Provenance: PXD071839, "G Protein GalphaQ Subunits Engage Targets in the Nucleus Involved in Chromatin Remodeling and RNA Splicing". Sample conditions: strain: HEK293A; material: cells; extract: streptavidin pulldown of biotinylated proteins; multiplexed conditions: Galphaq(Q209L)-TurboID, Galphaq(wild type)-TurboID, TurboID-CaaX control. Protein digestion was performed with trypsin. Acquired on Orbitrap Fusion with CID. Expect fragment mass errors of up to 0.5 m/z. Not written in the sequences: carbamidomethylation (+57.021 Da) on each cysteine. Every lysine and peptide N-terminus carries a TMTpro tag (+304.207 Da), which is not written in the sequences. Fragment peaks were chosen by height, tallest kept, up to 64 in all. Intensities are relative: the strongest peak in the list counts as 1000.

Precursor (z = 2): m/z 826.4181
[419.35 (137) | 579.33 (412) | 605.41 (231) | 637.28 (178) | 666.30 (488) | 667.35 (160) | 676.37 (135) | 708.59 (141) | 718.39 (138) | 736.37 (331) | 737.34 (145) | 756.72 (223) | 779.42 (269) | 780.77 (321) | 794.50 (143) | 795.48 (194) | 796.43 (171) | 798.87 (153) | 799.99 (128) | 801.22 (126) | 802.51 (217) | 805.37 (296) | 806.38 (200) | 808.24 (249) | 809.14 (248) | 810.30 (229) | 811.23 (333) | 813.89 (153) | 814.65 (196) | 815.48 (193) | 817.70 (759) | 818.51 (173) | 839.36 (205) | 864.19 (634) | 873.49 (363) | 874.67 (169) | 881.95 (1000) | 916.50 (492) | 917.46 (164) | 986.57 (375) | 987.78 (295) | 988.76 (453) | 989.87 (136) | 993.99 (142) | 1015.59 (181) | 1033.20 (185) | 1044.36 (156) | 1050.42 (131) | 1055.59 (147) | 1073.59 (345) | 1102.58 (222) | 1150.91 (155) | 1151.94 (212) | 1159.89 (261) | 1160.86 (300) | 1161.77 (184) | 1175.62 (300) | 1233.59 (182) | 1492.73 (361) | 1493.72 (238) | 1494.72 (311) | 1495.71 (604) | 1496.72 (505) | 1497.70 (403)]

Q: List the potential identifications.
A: NMSVHLSPCFR (confidence 99%)

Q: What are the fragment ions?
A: y4 579.33; y5 666.30; y6 779.42; y7 916.50; y8 1015.59; y9 1102.58; y10 1233.59; b1 419.35; b3 637.28; b4 736.37; b5 873.49; b6 986.57; b7 1073.59; b4-H2O 718.39; b7-H2O 1055.59; p-H2O^2 817.70; y5 13C 667.35; b4 13C 737.34; b5 13C 874.67; y7 13C 917.46

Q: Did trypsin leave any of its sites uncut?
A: Zero missed sites.